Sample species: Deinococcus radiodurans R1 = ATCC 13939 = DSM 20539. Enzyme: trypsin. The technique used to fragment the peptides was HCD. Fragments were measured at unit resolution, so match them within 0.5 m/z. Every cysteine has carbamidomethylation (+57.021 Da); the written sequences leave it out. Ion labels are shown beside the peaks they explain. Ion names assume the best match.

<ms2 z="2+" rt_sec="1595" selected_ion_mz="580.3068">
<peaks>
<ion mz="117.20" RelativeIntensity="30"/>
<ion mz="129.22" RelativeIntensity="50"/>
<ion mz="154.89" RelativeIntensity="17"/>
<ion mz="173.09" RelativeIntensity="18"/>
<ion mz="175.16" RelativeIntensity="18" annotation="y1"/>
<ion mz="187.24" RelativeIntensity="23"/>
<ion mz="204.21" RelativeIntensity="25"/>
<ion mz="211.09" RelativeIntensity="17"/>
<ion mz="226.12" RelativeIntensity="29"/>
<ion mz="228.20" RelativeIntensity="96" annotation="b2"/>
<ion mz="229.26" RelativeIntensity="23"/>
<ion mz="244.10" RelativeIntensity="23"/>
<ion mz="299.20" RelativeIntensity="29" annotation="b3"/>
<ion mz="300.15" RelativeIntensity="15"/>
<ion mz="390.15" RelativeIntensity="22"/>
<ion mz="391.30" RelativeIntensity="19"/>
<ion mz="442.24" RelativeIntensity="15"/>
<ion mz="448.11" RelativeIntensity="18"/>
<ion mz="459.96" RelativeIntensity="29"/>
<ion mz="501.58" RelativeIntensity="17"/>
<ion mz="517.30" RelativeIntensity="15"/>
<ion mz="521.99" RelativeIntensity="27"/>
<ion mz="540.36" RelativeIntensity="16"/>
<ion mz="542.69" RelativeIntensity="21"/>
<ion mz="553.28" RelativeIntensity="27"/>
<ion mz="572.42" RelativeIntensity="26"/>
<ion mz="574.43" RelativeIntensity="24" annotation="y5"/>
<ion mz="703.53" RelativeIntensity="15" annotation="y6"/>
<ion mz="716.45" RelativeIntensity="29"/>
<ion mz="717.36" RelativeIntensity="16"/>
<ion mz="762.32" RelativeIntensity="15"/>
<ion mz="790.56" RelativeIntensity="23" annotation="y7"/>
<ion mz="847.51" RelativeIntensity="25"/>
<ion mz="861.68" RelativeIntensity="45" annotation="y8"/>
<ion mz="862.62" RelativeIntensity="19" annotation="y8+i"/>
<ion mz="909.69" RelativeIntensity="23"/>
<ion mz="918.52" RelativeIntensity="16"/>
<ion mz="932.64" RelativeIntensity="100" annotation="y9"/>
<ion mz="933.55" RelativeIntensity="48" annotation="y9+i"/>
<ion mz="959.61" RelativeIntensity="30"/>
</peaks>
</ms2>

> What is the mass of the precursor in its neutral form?
Mass (neutral) 1158.599 Da, computed as (m/z − 1.00728) × 2.

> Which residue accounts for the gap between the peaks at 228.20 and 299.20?
Subtraction gives 71.00, which matches the residue mass of alanine (A) (71.04).

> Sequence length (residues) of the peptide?
Its length is 11 residues.

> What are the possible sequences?
VQAASEQISAR (0.99)

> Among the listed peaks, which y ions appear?
y1, y5, y6, y7, y8 and y9.

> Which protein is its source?
Transcriptional regulator (DR_1156, Q9RV73), residues 252 to 262.